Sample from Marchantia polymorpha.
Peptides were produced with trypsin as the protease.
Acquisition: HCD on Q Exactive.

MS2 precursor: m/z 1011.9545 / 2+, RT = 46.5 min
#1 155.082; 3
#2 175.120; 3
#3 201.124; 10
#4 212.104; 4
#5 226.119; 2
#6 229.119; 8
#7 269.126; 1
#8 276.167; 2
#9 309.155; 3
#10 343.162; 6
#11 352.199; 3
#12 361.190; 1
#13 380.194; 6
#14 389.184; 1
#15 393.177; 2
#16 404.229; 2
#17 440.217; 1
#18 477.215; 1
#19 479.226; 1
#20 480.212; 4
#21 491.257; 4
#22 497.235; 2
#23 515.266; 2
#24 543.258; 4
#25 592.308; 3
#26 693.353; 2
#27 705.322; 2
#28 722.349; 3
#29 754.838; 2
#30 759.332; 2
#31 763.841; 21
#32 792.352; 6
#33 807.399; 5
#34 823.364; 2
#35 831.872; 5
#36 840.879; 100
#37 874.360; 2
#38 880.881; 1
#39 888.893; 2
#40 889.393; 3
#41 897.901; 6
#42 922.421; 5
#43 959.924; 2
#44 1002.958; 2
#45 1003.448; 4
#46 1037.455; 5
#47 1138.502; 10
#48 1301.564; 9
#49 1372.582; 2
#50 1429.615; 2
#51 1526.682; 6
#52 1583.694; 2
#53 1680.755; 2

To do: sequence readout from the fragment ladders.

Given a precursor m/z of 1011.9545 and a charge of 2+, the neutral mass equals 2021.894 Da.

y series, read from the C-terminus, starting from water plus a proton (19.018):
y1 175.120: +156.102 = R
y2 276.167: +101.047 = T
y3 404.229: +128.062 = Q
y4 491.257: +87.028 = S
y5 592.308: +101.051 = T
y6 693.353: +101.045 = T
y7 807.399: +114.046 = N
y8 922.421: +115.022 = D
y9 1037.455: +115.034 = D
y10 1138.502: +101.047 = T
y11 1301.564: +163.062 = Y
y? 1429.615: +128.051 = a gap, perhaps Q, or A + G
y? 1526.682: +97.067 = P
y? 1583.694: +57.012 = G
y? 1680.755: +97.061 = P
Last y -> MH+ (whole peptide): 342.15 = a gap, not read here

Beginning at a proton (1.007), read the b ions from the N-terminus:
b2 229.119: +228.112 = a gap, perhaps D + L/I, or E + V, or M + P
b3 343.162: +114.043 = N
b4 440.217: +97.055 = P
b5 497.235: +57.018 = G
b? 722.349: +225.114 = a gap, perhaps P + Q

Putting the steps together: [228.112]NPGP[128.051]YTDDNTTSQTR. This is not a full sequence.

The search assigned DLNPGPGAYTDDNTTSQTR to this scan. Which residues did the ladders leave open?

The gap of 228.112 is DL, calculated 228.111.
The gap of 128.051 is GA, calculated 128.059.
The whole peptide comes to 2021.893 Da, against 2021.894 measured.

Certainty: 99%
Peaks accounted for:
- 155.082: PG internal
- 175.120: y1
- 201.124: a2
- 212.104: NP internal
- 226.119: PGA internal
- 229.119: b2
- 269.126: NPG internal
- 276.167: y2
- 309.155: PGPG internal
- 343.162: b3
- 380.194: PGPGA internal
- 389.184: PGAY internal
- 393.177: GAYT internal
- 404.229: y3
- 440.217: b4
- 479.226: b5-H2O
- 480.212: b5-NH3
- 491.257: y4
- 497.235: b5
- 543.258: PGPGAY internal
- 592.308: y5
- 693.353: y6
- 705.322: b8-NH3
- 722.349: b8
- 754.838: y14-H2O(2+)
- 763.841: y14(2+)
- 792.352: y15(2+)
- 807.399: y7
- 831.872: y16-H2O(2+)
- 840.879: y16(2+)
- 888.893: y17-H2O(2+)
- 889.393: y17-NH3(2+)
- 897.901: y17(2+)
- 922.421: y8
- 1002.958: parent-H2O(2+)
- 1003.448: parent-NH3(2+)
- 1037.455: y9
- 1138.502: y10
- 1301.564: y11
- 1429.615: y13
- 1526.682: y14
- 1583.694: y15
- 1680.755: y16